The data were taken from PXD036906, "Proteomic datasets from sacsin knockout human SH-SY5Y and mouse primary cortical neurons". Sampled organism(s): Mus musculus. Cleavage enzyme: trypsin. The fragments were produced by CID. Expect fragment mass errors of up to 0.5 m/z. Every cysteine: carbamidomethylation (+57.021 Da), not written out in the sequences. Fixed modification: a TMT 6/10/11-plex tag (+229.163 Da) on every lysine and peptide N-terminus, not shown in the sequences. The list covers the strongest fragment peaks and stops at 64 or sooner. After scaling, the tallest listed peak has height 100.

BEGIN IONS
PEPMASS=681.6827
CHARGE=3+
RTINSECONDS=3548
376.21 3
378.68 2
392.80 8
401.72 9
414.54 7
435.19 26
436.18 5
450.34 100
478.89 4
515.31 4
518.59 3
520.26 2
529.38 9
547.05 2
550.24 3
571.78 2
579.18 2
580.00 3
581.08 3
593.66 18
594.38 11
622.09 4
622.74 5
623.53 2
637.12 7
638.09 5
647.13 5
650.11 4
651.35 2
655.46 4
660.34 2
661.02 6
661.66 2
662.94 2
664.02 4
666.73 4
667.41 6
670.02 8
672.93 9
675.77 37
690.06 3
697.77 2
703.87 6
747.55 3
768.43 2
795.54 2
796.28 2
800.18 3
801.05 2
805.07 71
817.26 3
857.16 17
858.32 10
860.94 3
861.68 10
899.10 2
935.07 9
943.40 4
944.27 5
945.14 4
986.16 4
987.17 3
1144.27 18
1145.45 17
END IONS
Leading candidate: RVIGEDGTEGYSDLFR, high
Chemical formula: C86[13C]4H140N23[15N]O30
Calculated monoisotopic mass: 2042.0272 Da
Precursor error: -0.4 ppm
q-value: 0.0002
Protein: Kinesin-like protein KIF21B (Kif21b, Q9QXL1)
Position in protein: 408-423
Taxon: Mus musculus
Precursor neutral mass: 2042.026 Da
Residues whose order the peaks leave open: R1-E5, G7-T8
Matched peaks: 450.34 = b6²⁺; 805.07 = b13²⁺; 675.77 = parent-H2O³⁺; 435.19 = y3; 1144.27 = y10; 593.66 = b9²⁺; 857.16 = y7; 1145.45 = y10 iso1; 861.68 = b14²⁺; 858.32 = y7 iso1; 529.38 = b8²⁺; 935.07 = b15²⁺; 392.80 = b5²⁺; 637.12 = y5; 703.87 = b11²⁺; 436.18 = y3 iso1; 986.16 = y8; 987.17 = y8 iso1; 800.18 = y6; 550.24 = y4